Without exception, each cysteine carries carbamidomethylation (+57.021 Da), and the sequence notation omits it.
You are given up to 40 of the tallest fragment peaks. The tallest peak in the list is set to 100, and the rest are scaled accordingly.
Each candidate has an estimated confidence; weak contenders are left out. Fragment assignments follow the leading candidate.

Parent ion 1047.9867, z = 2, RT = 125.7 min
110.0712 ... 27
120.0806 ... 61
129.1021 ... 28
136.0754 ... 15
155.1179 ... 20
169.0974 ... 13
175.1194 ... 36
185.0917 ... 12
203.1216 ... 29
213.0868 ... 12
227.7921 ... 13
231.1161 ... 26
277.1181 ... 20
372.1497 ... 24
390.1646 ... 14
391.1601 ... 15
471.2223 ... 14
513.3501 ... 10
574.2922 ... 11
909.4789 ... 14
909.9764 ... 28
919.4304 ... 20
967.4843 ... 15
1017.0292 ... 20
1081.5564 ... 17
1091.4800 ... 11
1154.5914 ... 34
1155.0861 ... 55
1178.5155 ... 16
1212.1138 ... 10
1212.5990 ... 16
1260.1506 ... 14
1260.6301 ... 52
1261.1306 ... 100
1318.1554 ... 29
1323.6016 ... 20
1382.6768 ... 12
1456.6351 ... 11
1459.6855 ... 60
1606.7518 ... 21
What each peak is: 175.1194 -> y1+ | 919.4304 -> y7+ | 1091.4800 -> y9+ | 1178.5155 -> y10+ | 1459.6855 -> y13+ | 1606.7518 -> y14+ | 390.1646 -> b4+ | 372.1497 -> b4-H2O+ | 471.2223 -> b5-H2O+ | 120.0806 -> immonium F | 136.0754 -> immonium Y
Proposed sequence: SSQSVFPALSGDFFTYADR
Match confidence: 0.90
Chemical formula: C95H135N23O31
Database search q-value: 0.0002
Species: Mus musculus
Order not shown by the fragments: S1-S4, P7-L9, G11-D12, F13-D18

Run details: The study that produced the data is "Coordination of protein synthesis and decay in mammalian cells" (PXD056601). Source organism: Mus musculus. Proteolysis: trypsin. Spectra were recorded on Orbitrap Exploris 480 using HCD fragmentation.